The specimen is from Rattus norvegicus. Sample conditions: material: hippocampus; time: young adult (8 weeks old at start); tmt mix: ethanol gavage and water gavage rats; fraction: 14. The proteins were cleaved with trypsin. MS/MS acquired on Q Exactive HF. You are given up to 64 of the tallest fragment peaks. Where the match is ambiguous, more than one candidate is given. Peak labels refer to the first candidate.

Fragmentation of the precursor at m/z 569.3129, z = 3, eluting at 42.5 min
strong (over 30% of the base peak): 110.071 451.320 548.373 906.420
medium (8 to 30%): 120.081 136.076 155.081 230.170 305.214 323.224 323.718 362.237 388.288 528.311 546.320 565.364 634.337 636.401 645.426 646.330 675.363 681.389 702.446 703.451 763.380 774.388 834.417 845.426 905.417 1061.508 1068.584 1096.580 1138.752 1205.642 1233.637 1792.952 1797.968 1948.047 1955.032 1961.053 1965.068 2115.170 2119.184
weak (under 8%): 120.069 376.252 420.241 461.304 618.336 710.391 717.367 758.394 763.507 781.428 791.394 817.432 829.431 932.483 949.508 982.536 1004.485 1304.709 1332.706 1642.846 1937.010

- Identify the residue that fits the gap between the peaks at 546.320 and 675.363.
  The distance between the peaks is 129.043, which fits the residue mass of glutamate (E), 129.043.

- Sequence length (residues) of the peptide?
  It contains 11 residues.

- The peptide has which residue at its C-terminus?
  Lysine, i.e. K.

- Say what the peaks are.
  y1: 451.320
y2: 548.373
y3: 645.426
y4: 702.446
b1: 362.237
b3: 546.320
b4: 675.363
b6: 905.417
b7: 1004.485
b8: 1061.508
b3-H2O: 528.311
tag ion: 305.214

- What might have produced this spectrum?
  [+304.2071]-GPSEDDVGPPK[+304.2071]
Match probability: 99%

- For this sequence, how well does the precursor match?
  Error in ppm: -0.6 (calculated m/z 569.3133).

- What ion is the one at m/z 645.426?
  m/z 645.426: y3, the last 3 residues (PPK), charge 1+.

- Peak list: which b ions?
  b1, b3, b4, b6, b7 and b8.

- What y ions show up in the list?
  y1, y2, y3 and y4.